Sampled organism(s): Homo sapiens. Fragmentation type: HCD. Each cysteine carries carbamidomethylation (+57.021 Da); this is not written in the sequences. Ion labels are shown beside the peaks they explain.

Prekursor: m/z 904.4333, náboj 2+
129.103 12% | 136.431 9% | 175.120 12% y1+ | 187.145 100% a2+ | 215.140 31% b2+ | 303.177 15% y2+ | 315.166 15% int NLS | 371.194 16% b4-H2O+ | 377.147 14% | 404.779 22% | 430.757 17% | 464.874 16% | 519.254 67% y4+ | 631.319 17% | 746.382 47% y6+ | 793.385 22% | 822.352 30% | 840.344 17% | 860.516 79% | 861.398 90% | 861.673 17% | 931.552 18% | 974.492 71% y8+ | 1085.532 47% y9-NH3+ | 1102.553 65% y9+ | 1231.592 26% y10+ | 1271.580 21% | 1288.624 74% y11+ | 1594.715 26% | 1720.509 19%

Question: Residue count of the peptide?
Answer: Length: 16 residues.

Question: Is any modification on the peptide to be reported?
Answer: No modifications to list.

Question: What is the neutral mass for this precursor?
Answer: 1806.852 Da. Working: subtract the proton mass 1.00728 from the m/z, then multiply by 2.

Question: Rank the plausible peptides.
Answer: TISSMGEQLDNLSEQR - 99%

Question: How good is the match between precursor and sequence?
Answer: Against the calculated m/z of 904.4282, the error is +5.7 ppm.

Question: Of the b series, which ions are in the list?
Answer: b2.

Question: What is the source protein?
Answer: Protein Mdm4 (MDM4, O15151), residues 406 to 421.

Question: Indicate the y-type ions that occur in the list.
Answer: y1, y2, y4, y6, y8, y9, y10 and y11.